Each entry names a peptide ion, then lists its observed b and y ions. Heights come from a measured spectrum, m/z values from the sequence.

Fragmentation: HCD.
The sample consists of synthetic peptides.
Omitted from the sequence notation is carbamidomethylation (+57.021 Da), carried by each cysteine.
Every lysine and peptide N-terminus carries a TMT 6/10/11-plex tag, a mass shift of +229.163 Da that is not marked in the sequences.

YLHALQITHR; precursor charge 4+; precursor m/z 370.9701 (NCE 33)
156.5926 6 y2++
175.1190 31 y1+
207.1164 3 y3++
312.1779 32 y2+
322.1919 100 b3++
357.7104 74 b4++
393.2336 30 b1+
413.2256 37 y3+
414.2525 16 b5++
506.3176 39 b2+
526.3096 9 y4+
643.3765 7 b3+
654.3682 5 y5+
714.4136 7 b4+
827.4977 3 b5+

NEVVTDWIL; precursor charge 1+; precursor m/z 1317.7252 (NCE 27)
344.2131 5 b1+
473.2557 15 b2+
572.3242 35 b3+
671.3926 44 b4+
772.4402 20 b5+
887.4672 100 b6+
1073.5465 56 b7+
1186.6306 70 b8+

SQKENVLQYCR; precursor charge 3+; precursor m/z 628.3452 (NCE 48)
175.1190 85 y1+
317.2022 25 b1+
335.1496 11 y2+
401.7630 14 b3++
445.2608 18 b2+
466.2843 34 b4++
498.2129 13 y3+
523.3057 100 b5++
572.8400 28 b6++
626.2715 12 y4+
629.3820 14 b7++
739.3556 13 y5+
838.4240 7 y6+
952.4669 7 y7+
1045.6042 6 b5+
1081.5095 5 y8+

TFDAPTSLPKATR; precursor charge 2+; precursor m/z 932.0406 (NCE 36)
175.1190 12 y1+
276.1666 2 y2+
331.2179 22 b1+
347.2037 3 y3+
478.2863 9 b2+
593.3132 100 b3+
600.3691 6 y9++
635.8876 21 y10++
664.3503 23 b4+
758.9424 4 b10++
761.4031 2 b5+
766.9354 2 y12++
801.5144 15 y5+
844.9848 2 b12++
949.4828 5 b7+
1001.6305 3 y7+
1062.5669 5 b8+
1102.6782 4 y8+
1199.7310 42 y9+
1270.7681 74 y10+
1385.7950 11 y11+
1532.8634 9 y12+
1688.9624 3 b12+

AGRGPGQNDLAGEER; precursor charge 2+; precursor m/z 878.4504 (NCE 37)
175.1190 58 y1+
301.2073 10 b1+
304.1616 66 y2+
358.2288 2 b2+
433.2041 2 y3+
490.2256 7 y4+
514.3299 24 b3+
541.7806 27 b9++
561.2627 8 y5+
571.3514 6 b4+
598.3227 9 b10++
633.8412 8 b11++
662.3520 6 b12++
674.3468 100 y6+
699.8397 3 y13++
726.8733 13 b13++
728.3504 4 y14++
789.3737 5 y7+
791.3946 19 b14++
853.4842 2 b7+
903.4166 3 y8+
967.5271 6 b8+
1082.5541 85 b9+
1185.5494 13 y11+
1195.6381 3 b10+
1242.5709 31 y12+
1266.6752 5 b11+
1323.6967 5 b12+
1452.7393 24 b13+
1581.7819 19 b14+

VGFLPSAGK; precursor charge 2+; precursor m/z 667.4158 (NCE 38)
329.2386 51 b1+
344.7132 4 y5++
376.2757 17 y1+
386.2601 44 b2+
433.2972 27 y2+
504.3343 18 y3+
533.3285 87 b3+
591.3663 11 y4+
646.4125 45 b4+
688.4191 100 y5+
801.5032 13 y6+
830.4974 3 b6+
901.5345 3 b7+
948.5716 3 y7+
958.5559 1 b8+
1005.5930 15 y8+

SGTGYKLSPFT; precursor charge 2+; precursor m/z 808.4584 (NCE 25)
267.1339 2 y2+
317.2022 9 b1+
364.1867 15 y3+
374.2237 2 b2+
451.2187 6 y4+
475.2714 5 b3+
526.8107 15 b6++
532.2928 3 b4+
583.3527 27 b7++
626.8687 100 b8++
695.3562 2 b5+
748.9293 58 b10++
921.5607 3 y6+
1141.6455 3 y8+
1165.6981 4 b7+
1252.7301 9 b8+
1299.7146 2 y10+

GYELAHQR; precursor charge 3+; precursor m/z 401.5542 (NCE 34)
175.1190 22 y1+
220.6219 43 y3++
256.1404 13 y4++
287.1917 13 b1+
303.1775 36 y2+
312.6824 4 y5++
440.2365 61 y3+
450.2550 56 b2+
450.7425 1 b6++
511.2736 54 y4+
579.2976 100 b3+
624.3576 10 y5+
692.3817 24 b4+
753.4002 2 y6+
763.4188 9 b5+

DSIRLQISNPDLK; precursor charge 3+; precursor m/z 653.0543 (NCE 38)
345.1971 38 b1+
351.2108 32 b4++
376.2757 66 y1+
407.7528 5 b5++
432.2292 20 b2+
471.7821 20 b6++
489.3598 100 y2+
528.3242 6 b7++
545.3132 22 b3+
571.8402 10 b8++
572.3322 7 y8++
604.3867 20 y3+
628.8616 24 b9++
677.3880 7 b10++
701.4395 46 y4+
734.9015 53 b11++
763.4668 2 y11++
791.4435 4 b12++
806.9828 12 y12++
814.4984 4 b5+
815.4824 9 y5+
902.5145 22 y6+
942.5570 4 b6+
1015.5985 3 y7+
1055.6411 2 b7+
1142.6731 3 b8+
1256.7412 10 y9+
1468.7958 7 b11+

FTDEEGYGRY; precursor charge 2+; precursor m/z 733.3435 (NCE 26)
182.0812 5 y1+
377.2386 17 b1+
395.2037 4 y3+
478.2863 8 b2+
558.2671 4 y4+
593.3132 100 b3+
615.2885 52 y5+
642.8065 46 b9++
722.3558 38 b4+
744.3311 26 y6+
851.3984 47 b5+
873.3737 94 y7+
908.4199 36 b6+
988.4007 10 y8+
1071.4833 21 b7+
1089.4484 31 y9+
1128.5046 15 b8+

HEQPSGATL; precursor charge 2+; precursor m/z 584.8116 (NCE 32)
132.1019 7 y1+
233.1496 47 y2+
304.1867 1 y3+
361.1952 8 b4++
367.2291 10 b1+
404.7112 15 b5++
433.2219 64 b6++
468.7405 53 b7++
496.2717 23 b2+
519.2643 21 b8++
545.2930 17 y6+
624.3303 100 b3+
673.3515 1 y7+
721.3831 1 b4+
808.4151 14 b5+
865.4365 15 b6+
936.4736 36 b7+
1037.5214 3 b8+

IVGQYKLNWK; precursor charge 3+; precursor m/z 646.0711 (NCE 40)
343.2543 100 b1+
376.2757 55 y1+
442.3227 37 b2+
499.3441 20 b3+
562.3550 45 y2+
573.8736 13 y5++
574.3656 35 b6++
627.4027 34 b4+
630.9077 10 b7++
655.4053 13 y6++
676.3979 48 y3+
687.9291 24 b8++
719.4346 7 y7++
747.9453 35 y8++
780.9688 6 b9++
789.4821 46 y4+
790.4661 35 b5+
797.4795 47 y9++
1146.7400 7 y5+
1147.7240 7 b6+
1260.8080 2 b7+
1309.8032 5 y6+
1374.8510 3 b8+
1437.8618 13 y7+
1494.8833 4 y8+
1593.9517 2 y9+

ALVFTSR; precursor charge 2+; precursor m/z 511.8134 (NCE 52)
175.1190 50 y1+
262.1510 10 y2+
301.2073 75 b1+
363.1987 5 y3+
414.2914 100 b2+
510.2671 6 y4+
513.3598 48 b3+
609.3355 3 y5+
660.4282 5 b4+
722.4196 2 y6+